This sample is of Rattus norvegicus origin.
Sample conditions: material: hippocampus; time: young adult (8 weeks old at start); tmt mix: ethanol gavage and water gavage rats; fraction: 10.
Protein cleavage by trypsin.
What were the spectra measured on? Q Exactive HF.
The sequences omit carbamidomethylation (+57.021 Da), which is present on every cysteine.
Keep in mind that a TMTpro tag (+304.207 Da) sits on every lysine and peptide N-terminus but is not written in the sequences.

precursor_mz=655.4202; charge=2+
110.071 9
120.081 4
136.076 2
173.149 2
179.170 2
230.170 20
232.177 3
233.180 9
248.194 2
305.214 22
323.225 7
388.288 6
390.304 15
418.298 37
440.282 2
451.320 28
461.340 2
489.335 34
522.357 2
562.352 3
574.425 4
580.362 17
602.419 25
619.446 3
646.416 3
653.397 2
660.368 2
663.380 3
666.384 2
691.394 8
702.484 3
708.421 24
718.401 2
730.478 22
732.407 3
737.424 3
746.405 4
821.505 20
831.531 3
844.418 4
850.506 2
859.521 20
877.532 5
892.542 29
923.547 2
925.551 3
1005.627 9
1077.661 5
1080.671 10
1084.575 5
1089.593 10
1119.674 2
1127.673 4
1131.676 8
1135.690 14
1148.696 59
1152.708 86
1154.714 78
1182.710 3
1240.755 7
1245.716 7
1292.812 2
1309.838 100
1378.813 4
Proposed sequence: LALAGEK, probability 0.50 or LLAAGEK, probability 0.25 or none of these, probability 0.25
These differ by one swap of neighbours.
Annotated peaks under the best match:
- 451.320: y1
- 580.362: y2
- 708.421: y4
- 821.505: y5
- 892.542: y6
- 418.298: b1
- 489.335: b2
- 602.419: b3
- 730.478: b5
- 859.521: b6
- 562.352: y2-H2O
- 691.394: y4-NH3
- 390.304: a1
- 461.340: a2
- 574.425: a3
- 702.484: a5
- 831.531: a6
- 646.416: precursor-H2O++
- 1309.838: precursor
- 305.214: whole tag